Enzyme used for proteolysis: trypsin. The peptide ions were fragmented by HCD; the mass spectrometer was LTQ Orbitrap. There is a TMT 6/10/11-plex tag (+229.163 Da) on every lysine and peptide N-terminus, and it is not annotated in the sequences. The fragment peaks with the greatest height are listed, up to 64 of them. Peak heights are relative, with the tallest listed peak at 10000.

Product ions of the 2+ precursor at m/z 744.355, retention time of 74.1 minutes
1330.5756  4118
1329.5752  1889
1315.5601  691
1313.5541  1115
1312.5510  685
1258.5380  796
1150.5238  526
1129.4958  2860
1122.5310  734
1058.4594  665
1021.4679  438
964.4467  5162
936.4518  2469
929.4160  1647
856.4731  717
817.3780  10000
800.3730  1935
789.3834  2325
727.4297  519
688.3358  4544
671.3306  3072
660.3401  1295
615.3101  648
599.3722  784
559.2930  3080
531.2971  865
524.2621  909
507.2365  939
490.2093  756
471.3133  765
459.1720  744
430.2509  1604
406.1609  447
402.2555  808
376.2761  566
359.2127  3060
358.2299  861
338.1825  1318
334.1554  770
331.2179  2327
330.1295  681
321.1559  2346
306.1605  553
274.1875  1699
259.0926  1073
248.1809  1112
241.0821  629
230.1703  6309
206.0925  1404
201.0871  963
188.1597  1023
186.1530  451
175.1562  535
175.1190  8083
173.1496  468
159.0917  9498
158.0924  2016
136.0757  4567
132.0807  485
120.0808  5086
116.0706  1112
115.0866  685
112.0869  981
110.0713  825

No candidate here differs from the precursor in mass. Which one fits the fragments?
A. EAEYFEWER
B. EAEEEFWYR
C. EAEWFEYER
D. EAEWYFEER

B - EAEEEFWYR. Series b and y, matched ions: 7 for A, 15 for B, 8 for C and 7 for D.

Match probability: 99%
Ion assignments: imm R-NH3 at 112.09; imm F at 120.08; imm Y at 136.08; y1-NH3+ at 158.09; imm W at 159.09; y1+ at 175.12; internal-AE at 201.09; intact tag at 230.17; internal-EE-H2O at 241.08; internal-EE at 259.09; internal-FW-CO at 306.16; y2-NH3+ at 321.16; internal-AEE at 330.13; a1+ at 331.22; internal-FW at 334.16; y2+ at 338.18; b1+ at 359.21; a2+ at 402.26; internal-EEF at 406.16; b2+ at 430.25; internal-AEEE at 459.17; y3-NH3+ at 507.24; y3+ at 524.26; a3+ at 531.30; b3+ at 559.29; a4+ at 660.34; y4+ at 671.33; b4+ at 688.34; a5+ at 789.38; y5+ at 800.37; b5+ at 817.38; y6+ at 929.42; a6+ at 936.45; b6+ at 964.45; y7+ at 1058.46; a7+ at 1122.53; y8+ at 1129.50; b7+ at 1150.52